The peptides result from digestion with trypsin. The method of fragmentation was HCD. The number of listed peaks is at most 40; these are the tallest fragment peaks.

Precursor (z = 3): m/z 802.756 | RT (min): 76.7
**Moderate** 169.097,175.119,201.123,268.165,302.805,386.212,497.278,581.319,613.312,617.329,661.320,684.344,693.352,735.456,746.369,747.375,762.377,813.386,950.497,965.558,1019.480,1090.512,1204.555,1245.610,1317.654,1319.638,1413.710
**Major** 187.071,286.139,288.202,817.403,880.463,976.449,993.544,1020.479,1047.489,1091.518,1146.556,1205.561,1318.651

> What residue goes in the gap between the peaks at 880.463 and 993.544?
It works out to 113.081, which fits leucine or isoleucine (L/I) (residue mass 113.084).

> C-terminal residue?
Arginine, R.

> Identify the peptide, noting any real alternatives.
VVQRDPGQLPAVVAYEAFYQR, 99%

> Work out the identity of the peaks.
y1 175.119
PAV internal 268.165
b9^2 497.278
b11^2 581.319
y4 613.312
y5 684.344
y6 813.386
b8 880.463
y7 976.449
b9 993.544
y8 1047.489
y9 1146.556
y10 1245.610
y12 1413.710

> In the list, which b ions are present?
b8, b9 and b11.

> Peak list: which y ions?
y1, y4, y5, y6, y7, y8, y9, y10 and y12.

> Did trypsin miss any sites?
1, after R4.

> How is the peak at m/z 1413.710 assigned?
The peak at m/z 1413.710 is the ion y12, which here means the last 12 residues (PAVVAYEAFYQR), charge 1+.